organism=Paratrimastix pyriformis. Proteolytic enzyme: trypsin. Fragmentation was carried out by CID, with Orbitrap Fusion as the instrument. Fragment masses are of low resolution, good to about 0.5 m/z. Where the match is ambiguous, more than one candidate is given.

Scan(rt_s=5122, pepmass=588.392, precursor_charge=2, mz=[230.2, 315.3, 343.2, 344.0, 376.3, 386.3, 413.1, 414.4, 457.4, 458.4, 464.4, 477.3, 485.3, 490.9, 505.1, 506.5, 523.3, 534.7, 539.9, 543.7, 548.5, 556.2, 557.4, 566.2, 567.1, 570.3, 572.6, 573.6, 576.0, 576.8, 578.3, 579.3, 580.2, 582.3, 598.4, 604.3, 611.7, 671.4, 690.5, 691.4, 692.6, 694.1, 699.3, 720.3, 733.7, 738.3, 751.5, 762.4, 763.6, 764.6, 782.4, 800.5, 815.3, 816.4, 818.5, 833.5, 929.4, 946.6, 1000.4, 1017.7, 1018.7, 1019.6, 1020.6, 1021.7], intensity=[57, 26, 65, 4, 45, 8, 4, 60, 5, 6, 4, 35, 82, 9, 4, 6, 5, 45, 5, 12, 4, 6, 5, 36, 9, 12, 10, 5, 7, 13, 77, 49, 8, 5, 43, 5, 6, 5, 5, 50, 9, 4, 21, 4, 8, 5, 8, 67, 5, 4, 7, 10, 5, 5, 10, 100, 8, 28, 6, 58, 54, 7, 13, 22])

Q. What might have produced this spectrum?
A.
- [TMT6plex]-LAALTTK[TMT6plex] (confidence 99%)

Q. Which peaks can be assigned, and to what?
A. 315.3 a1; 343.2 b1; 376.3 y1; 386.3 a2; 414.4 b2; 457.4 a3; 477.3 y2; 485.3 b3; 578.3 y3; 598.4 b4; 691.4 y4; 699.3 b5; 762.4 y5; 763.6 y5+i; 782.4 b6-H2O; 800.5 b6; 833.5 y6

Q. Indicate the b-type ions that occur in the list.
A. b1, b2, b3, b4, b5 and b6.

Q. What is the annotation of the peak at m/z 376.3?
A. m/z 376.3 represents y1, namely the last residue (K), charge 1+.